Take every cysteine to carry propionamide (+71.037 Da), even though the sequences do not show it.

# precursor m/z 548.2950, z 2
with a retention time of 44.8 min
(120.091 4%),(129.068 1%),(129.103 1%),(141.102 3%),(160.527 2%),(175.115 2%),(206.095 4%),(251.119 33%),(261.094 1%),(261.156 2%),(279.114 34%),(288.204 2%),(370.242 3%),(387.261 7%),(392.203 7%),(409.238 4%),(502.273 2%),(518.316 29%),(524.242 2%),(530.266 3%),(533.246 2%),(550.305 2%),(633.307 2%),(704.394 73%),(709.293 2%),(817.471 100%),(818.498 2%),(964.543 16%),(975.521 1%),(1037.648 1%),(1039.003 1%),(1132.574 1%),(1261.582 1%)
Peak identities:
| m/z | ion |
|---|---|
| 288.20 | y2 |
| 518.32 | y4 |
| 704.39 | y5 |
| 817.47 | y6 |
| 409.24 | y6^2+ |
| 964.54 | y7 |
| 279.11 | b2 |
| 392.20 | b3 |
| 370.24 | y3-NH3 |
| 251.12 | a2 |
Peptide call: MFLWMVIR
Confidence: tentative
Other possibilities: MFLWMVLR - tentative
The sequence fits with Ile and with Leu.
Observed mass: 1094.575 Da

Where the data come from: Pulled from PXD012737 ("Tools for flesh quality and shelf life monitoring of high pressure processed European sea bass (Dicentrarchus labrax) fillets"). Sampled organism(s): Dicentrarchus labrax. Protease for the digest: trypsin. Instrument: TripleTOF 5600.